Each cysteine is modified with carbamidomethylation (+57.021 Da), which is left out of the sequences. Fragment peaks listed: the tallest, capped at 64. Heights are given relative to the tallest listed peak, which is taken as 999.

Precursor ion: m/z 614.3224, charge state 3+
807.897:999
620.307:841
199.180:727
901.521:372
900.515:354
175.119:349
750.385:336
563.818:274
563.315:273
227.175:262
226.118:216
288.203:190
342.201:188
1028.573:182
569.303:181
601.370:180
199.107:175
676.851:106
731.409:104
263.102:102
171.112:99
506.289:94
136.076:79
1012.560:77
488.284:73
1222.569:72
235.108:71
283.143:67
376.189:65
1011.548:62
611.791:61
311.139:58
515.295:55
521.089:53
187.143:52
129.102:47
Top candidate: LIDFLPSSNREPAPER
Assignment confidence: 90%
Other candidates: none in contention
Mods: none
Chemical formula: C81H129N23O26
Calculated mass: 1839.9479 Da
Mass error: -1.4 ppm
Protein's organism: Caulobacter vibrioides
Precursor neutral mass: 1839.945 Da
Fragment annotation:
  807.897 y14++
  620.307 y11++
  199.180 a2+
  175.119 y1+
  750.385 y13++
  227.175 b2+
  342.201 b3+
  569.303 y5+
  676.851 y12++
  263.102 internal DF
  1222.569 y11-NH3+
  235.108 internal DF-CO
  376.189 internal IDF
  611.791 y11-NH3++

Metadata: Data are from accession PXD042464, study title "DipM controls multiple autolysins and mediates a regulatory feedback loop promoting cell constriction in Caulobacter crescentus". Biological source: Caulobacter vibrioides. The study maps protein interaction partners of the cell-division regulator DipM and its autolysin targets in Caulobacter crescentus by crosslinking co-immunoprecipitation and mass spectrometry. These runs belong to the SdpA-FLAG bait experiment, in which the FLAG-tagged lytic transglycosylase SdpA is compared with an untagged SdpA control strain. The sample: strain: NA1000 derivative; material: cells; extract: anti-FLAG co-immunoprecipitation after formaldehyde crosslinking. Cleavage enzyme: trypsin. For these measurements the instrument was Q Exactive Plus and fragmentation was done by HCD.